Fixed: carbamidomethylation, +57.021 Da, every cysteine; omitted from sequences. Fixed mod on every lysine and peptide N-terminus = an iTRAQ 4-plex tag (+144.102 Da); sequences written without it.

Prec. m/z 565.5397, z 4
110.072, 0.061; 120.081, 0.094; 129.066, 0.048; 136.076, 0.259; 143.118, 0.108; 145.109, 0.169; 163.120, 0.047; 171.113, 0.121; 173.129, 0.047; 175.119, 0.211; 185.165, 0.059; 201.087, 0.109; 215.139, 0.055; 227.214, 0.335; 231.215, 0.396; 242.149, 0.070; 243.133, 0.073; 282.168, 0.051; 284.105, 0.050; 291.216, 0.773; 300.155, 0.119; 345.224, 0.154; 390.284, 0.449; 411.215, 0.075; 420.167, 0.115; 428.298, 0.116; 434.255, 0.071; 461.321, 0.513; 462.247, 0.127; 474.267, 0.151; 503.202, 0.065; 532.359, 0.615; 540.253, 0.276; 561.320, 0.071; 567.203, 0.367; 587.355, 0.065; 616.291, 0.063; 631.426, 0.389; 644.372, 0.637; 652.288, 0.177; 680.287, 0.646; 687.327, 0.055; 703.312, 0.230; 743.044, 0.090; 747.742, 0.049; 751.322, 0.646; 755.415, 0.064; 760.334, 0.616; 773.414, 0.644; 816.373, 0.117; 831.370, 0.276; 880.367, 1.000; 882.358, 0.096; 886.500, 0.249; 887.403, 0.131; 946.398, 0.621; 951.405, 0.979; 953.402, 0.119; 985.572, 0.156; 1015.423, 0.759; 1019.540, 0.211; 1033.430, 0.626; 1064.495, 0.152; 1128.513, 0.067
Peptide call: HEEYGADSIQVLEGLEAVR
Reliability: 0.99
Mods: only the fixed ones
Molecular formula: C95[13C]3H155N26[15N]O34
Calculated monoisotopic mass: 2258.1301 Da
Precursor mass error: -0.2 ppm
Intensity explained: 40%
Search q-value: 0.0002
Organism: Neisseria gonorrhoeae
Neutral mass: 2258.130 Da
Stretches of unproven order: I9-Q10, A17-V18
Ion assignments:
* 175.119 = y1 +R
* 345.224 = y3 +AV
* 474.267 = y4 +E
* 587.355 = y5 +L
* 644.372 = y6 +G
* 773.414 = y7 +E
* 886.500 = y8 +L
* 985.572 = y9 +V
* 282.168 = b1 +H
* 411.215 = b2 +E
* 540.253 = b3 +E
* 703.312 = b4 +Y
* 760.334 = b5 +G
* 831.370 = b6 +A
* 946.398 = b7 +D
* 1033.430 = b8 +S
* 687.327 = b11++ +IQV
* 1015.423 = b8-H2O
* 1128.513 = b9-H2O
* 300.155 = internal LEG
* 110.072 = immonium H
* 136.076 = immonium Y
* 145.109 = intact tag
Likely interfering peptide: CDM(ox)IAEAIVAAVK (3+, m/z 565.64): y1 291.216, y2 390.284, b2 420.167, y3 461.321, y4 532.359, b3 567.203, y5 631.426, b4 680.287, b5 751.322, b6 880.367, b7 951.405

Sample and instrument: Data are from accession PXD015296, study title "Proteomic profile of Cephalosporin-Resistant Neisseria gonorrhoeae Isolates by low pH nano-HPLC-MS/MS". Sample origin: Neisseria gonorrhoeae. The sample: material: cells; medium: GC agar; time: 20 h growth; extract: whole-cell lysate, tryptic peptides; itraq channels: reference strain ATCC 49226 (114) and three cephalosporin-resistant clinical isolates (115, 116, 117). The protein sample was treated with trypsin for digestion. The mass spectrometer used for acquisition was Q Exactive.